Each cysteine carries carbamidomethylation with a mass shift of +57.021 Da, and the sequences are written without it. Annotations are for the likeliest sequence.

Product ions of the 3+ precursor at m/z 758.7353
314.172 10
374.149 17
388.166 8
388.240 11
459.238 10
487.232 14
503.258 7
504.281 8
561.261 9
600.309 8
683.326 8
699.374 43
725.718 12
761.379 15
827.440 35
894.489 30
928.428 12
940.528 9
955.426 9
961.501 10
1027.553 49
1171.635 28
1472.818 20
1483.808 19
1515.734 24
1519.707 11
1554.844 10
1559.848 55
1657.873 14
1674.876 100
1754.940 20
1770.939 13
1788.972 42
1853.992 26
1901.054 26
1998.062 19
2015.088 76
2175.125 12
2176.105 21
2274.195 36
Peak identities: 1674.876 [y16]; 2015.088 [y19]; 1559.848 [y15]; 2274.195 [prec]; 894.489 [y17(2+)]; 1901.054 [y18]; 1472.818 [y14]; 1998.062 [y19-17]; 374.149 [b3]; 487.232 [b4]; 1770.939 [y17-17]; 2175.125 [y20]; 388.240 [y3]; 459.238 [a4]; 388.166 [internal-CNL]
Possible peptides: {"VCNLIDSGTKEGASILLDGRR": 0.90}
PTMs: only the fixed ones
Elemental formula: C94H164N30O33S
Precursor error: +1.9 ppm
Share of listed intensity explained: 49%
Backbone bonds with an ion: 8 of 20
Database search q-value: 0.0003
Protein: Methylmalonate-semialdehyde/malonate-semialdehyde dehydrogenase [acylating], mitochondrial (Aldh6a1, Q9EQ20)
Residues: 367-387
Taxon: Mus musculus

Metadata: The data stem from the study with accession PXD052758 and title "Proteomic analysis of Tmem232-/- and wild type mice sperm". Source species: Mus musculus. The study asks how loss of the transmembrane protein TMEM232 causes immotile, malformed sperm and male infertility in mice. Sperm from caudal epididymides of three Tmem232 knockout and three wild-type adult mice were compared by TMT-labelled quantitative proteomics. The sample: material: sperm from caudal epididymis; time: 8 weeks old; multiplexed genotypes: Tmem232 knockout and wild type. Peptides were generated by digestion with trypsin. For these measurements the instrument was timsTOF Pro. Peaks come from MaxQuant's processed lists, in which most multiply charged fragments are given as 1+.